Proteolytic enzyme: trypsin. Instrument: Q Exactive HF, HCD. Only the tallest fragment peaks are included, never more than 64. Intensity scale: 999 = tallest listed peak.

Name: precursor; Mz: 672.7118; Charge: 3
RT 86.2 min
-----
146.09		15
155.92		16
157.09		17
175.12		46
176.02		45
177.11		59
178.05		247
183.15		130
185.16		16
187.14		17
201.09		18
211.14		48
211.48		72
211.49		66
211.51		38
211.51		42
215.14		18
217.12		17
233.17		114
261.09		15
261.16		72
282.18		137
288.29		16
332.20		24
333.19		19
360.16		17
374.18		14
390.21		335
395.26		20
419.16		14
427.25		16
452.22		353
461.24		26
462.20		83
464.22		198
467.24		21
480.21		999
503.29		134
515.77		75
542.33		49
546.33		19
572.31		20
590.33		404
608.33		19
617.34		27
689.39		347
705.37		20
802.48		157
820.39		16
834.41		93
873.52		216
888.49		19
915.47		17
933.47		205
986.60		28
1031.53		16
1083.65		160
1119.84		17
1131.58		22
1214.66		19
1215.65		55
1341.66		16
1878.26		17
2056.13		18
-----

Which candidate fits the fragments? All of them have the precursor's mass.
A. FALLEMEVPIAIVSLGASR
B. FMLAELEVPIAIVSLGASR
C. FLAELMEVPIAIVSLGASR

Best fit: C
Series b and y, matched ions: 16 for A, 15 for B and 18 for C.

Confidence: very high
Peak assignments:
590.33 y6
689.39 y7
390.21 y4
873.52 y9
933.47 b8
1083.65 y11
802.48 y8
282.18 int. PIA
503.29 y5
183.15 int. PI-CO
233.17 a2
834.41 b7
261.16 b2
542.33 y11 2+
211.14 int. PI
175.12 y1
986.60 y10
461.24 b4
332.20 b3
572.31 y6-H2O
705.37 b6
395.26 int. PIAI
333.19 y3
1214.66 b11
201.09 int. AE
360.16 int. MEV
915.47 b8-H2O
427.25 int. LAEL
261.09 int. ME
374.18 int. ELM